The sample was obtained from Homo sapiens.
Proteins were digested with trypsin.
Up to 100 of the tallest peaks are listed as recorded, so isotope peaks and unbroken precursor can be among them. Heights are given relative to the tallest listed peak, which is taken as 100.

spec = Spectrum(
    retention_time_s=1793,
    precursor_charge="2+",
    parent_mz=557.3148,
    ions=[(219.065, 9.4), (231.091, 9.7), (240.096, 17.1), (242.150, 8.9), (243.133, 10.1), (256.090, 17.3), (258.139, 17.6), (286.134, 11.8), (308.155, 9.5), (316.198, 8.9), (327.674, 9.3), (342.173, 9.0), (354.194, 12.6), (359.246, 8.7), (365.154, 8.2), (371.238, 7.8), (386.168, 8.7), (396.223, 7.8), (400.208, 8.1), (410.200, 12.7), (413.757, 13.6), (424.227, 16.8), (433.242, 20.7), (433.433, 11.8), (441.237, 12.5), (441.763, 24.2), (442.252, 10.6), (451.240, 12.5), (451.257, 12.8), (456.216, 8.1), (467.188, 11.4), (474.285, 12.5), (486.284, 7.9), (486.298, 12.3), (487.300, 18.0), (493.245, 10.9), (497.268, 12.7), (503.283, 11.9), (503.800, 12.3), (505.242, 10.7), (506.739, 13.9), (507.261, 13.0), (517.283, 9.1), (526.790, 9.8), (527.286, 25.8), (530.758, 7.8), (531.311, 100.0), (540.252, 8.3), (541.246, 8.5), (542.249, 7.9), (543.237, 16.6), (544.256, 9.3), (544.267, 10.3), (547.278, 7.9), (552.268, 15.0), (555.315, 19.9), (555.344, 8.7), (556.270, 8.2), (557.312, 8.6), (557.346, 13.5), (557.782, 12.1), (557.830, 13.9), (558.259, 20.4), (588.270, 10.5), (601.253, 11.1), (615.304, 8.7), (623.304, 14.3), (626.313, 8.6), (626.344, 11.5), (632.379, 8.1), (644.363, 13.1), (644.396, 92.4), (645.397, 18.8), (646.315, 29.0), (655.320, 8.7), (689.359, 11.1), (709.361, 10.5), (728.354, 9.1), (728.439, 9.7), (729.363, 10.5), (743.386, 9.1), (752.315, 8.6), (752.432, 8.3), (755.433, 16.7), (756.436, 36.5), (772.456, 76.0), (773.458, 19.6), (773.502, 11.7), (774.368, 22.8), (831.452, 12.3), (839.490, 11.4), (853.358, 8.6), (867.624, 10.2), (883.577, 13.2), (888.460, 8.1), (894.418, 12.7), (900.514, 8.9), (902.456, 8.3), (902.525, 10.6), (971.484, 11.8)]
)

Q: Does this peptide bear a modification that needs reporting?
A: None.

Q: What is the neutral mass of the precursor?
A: That works out to 1112.615 Da: (m/z − 1.00728) × 2.

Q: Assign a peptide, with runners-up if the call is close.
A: AAAQQLGEVVK, firm

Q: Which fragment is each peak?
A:
342.17	b4
442.25	y8-17^2
474.29	y4
486.28	y9^2
531.31	y5
557.31	parent^2
623.30	b7-17
644.40	y6
645.40	y6+i
755.43	y7-17
772.46	y7
773.46	y7+i
900.51	y8